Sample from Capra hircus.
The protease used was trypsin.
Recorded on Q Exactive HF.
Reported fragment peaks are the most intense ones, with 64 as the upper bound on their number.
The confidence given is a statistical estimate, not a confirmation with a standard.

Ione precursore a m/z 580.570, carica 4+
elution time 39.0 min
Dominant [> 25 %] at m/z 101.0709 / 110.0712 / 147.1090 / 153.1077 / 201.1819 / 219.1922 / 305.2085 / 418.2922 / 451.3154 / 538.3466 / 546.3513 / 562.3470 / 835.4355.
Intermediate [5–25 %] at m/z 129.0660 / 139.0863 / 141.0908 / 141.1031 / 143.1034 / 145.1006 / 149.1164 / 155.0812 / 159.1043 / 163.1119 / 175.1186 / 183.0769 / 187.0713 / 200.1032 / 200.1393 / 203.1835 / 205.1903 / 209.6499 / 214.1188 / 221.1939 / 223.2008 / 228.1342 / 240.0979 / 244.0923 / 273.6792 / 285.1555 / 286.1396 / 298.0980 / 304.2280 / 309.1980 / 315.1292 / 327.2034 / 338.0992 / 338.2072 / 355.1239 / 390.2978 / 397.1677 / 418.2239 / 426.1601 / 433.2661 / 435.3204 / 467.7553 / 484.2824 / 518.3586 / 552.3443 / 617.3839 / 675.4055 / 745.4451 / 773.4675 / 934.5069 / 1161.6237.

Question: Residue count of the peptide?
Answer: The peptide has 15 residues.

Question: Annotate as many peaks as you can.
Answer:
101.0709 imm Q
110.0712 imm H
285.1555 internal AVN
286.1396 internal DAV
305.2085 whole tag
315.1292 internal QDA
327.2034 internal VNI
338.2072 y3++
390.2978 a1
418.2239 y4++
418.2922 b1
451.3154 y1
467.7553 y5++
518.3586 a2
538.3466 y2
546.3513 b2
617.3839 b3
675.4055 y3
745.4451 b4
835.4355 y4
934.5069 y5
1161.6237 y7

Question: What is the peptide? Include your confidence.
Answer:
1. (+304.21)-LQAQQDAVNIVC(+57.02)HSK(+304.21) (0.99)